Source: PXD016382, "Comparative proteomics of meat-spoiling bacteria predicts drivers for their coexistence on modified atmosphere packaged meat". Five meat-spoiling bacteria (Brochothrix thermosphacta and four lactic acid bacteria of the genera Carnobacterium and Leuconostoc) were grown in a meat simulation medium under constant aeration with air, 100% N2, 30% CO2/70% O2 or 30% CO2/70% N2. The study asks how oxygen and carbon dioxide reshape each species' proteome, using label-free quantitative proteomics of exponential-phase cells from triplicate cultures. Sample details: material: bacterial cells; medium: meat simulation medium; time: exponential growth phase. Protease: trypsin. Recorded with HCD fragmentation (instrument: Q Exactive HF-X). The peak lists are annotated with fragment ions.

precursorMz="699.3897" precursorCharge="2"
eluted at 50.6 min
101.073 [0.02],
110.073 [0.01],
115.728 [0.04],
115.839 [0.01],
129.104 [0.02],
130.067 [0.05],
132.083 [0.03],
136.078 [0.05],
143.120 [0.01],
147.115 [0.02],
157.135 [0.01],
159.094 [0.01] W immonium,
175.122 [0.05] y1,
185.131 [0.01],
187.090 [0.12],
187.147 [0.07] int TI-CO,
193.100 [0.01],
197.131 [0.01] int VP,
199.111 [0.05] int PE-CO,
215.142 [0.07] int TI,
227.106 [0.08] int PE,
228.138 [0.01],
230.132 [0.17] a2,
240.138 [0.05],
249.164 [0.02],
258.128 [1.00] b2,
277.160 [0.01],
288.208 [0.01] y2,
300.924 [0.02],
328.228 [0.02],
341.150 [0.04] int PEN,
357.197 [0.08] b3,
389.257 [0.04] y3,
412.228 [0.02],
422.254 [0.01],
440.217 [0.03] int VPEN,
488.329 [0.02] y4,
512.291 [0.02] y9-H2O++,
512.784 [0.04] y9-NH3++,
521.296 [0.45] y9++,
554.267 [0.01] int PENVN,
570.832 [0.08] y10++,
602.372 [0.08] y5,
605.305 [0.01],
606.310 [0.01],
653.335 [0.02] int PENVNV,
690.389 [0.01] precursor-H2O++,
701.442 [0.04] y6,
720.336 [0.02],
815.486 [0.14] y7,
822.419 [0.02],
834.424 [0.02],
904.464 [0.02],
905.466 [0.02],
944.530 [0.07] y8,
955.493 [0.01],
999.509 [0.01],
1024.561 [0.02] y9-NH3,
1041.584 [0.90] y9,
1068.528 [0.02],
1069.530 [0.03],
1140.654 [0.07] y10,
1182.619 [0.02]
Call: AWVPENVNVTIR
P(correct): 0.99
Calculated mass: 1396.7463 Da
Precursor mass error: +13.3 ppm
Backbone bonds with an ion: 10 of 11
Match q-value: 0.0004
Measured neutral mass: 1396.765 Da
Order not shown by the fragments: A1-W2